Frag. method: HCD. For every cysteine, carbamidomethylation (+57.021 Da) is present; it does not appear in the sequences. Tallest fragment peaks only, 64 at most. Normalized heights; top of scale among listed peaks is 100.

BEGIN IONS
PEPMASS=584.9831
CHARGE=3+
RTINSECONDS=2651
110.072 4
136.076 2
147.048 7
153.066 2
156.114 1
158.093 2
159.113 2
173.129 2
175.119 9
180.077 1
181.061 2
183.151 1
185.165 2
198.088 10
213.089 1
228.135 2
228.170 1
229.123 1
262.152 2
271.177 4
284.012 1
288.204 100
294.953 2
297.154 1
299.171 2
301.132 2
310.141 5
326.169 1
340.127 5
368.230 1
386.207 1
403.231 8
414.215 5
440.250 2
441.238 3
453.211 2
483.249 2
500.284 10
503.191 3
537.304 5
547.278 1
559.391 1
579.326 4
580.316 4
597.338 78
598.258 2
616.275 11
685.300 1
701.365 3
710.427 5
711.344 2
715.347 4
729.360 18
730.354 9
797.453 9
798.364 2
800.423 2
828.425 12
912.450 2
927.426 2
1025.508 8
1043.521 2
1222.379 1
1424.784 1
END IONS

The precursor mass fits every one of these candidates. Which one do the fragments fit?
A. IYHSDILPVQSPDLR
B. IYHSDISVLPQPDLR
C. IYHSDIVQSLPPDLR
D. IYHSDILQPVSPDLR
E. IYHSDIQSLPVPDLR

The answer is IYHSDIVQSLPPDLR, option C.

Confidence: 0.99
Assignments: [(175.119, "y1"), (288.204, "y2"), (403.231, "y3"), (500.284, "y4"), (597.338, "y5"), (299.171, "y5++"), (710.427, "y6"), (797.453, "y7"), (414.215, "b3"), (616.275, "b5"), (729.360, "b6"), (828.425, "b7"), (1043.521, "b9"), (158.093, "y1-NH3"), (271.177, "y2-NH3"), (386.207, "y3-NH3"), (579.326, "y5-H2O"), (580.316, "y5-NH3"), (598.258, "b5-H2O"), (711.344, "b6-H2O"), (1025.508, "b9-H2O"), (701.365, "a6"), (213.089, "PD internal"), (228.135, "VQ internal"), (301.132, "YH internal"), (310.141, "PPD internal"), (326.169, "PDL internal"), (340.127, "HSD internal"), (453.211, "HSDI internal"), (503.191, "YHSD internal"), (110.072, "immonium H"), (136.076, "immonium Y")]